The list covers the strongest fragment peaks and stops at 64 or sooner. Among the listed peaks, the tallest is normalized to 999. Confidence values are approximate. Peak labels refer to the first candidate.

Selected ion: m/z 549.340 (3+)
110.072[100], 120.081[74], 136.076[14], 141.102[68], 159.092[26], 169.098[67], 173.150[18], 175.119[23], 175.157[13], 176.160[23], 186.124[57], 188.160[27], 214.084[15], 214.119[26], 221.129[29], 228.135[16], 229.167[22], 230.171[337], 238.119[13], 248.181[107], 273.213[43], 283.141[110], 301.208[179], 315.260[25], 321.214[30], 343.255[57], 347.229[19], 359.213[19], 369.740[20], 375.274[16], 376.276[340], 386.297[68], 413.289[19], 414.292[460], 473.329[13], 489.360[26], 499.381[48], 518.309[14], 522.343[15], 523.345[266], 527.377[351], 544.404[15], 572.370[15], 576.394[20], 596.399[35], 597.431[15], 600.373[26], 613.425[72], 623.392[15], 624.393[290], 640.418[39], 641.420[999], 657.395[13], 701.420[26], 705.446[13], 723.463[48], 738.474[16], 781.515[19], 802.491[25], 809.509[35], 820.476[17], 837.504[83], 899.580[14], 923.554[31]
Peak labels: 376.28 y1, 523.35 y2, 624.39 y3, 723.46 y4, 837.50 y5, 301.21 b1, 414.29 b2, 527.38 b3, 641.42 b4, 738.47 b5, 809.51 b6, 923.55 b7, 705.45 y4-H2O, 820.48 y5-NH3, 273.21 a1, 386.30 a2, 499.38 a3, 613.43 a4, 781.52 a6, 141.10 int(PA-CO), 169.10 int(PA), 186.12 int(NV-CO), 214.12 int(NV), 228.14 int(IN), 283.14 int(NPA), 120.08 immonium F, 230.17 cleaved tag
First choice: (tmt)-ALINPANVTFK(tmt)
Confidence in the match: secure, 99%
Modifications: a TMT 6/10/11-plex tag on the N-terminus and a TMT 6/10/11-plex tag on K11
Molecular formula: C71[13C]8H130N16[15N]2O19
Theoretical neutral mass: 1644.9969 Da
Intensity explained: 81%
Bond coverage: 10 of 10
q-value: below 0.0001
Protein: Acyl-protein thioesterase 1 (Lypla1, P97823)
Precursor neutral mass: 1644.998 Da
Residues whose order the peaks leave open: none

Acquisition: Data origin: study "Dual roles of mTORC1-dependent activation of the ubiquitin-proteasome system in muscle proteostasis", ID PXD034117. The biological source of the sample is Mus musculus. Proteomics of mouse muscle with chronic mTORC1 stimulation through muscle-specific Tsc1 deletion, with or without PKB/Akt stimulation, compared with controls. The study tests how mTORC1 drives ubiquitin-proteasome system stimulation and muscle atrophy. The peptides come from proteins digested with trypsin. Spectra were acquired on Q Exactive HF.